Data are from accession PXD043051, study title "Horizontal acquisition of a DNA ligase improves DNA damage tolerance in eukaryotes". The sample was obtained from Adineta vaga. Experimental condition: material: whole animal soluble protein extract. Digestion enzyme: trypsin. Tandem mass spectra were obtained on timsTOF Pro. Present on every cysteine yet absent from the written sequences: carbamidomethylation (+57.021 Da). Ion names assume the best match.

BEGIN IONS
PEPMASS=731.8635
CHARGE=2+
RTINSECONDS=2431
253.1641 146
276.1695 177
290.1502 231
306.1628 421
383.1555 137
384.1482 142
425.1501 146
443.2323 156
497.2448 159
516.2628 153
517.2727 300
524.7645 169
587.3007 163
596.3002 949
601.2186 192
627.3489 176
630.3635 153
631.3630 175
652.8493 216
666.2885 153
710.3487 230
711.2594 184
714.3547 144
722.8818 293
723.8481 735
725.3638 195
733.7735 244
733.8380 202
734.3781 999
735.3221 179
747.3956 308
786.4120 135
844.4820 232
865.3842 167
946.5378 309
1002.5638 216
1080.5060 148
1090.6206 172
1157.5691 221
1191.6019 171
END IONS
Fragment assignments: 306.1628 -> y2; 735.3221 -> y5; 627.3489 -> b5; 1157.5691 -> b9; 253.1641 -> b2-NH3; 497.2448 -> b4-NH3
Candidate sequences:
- LRDEITWNEMR | 0.90
Modified residues: none; Molecular formula: C62H99N19O20S; Mass error: +6.1 ppm; Neutral mass: 1461.712 Da; Order taken from the database: L1-I5, W7-E9, M10-R11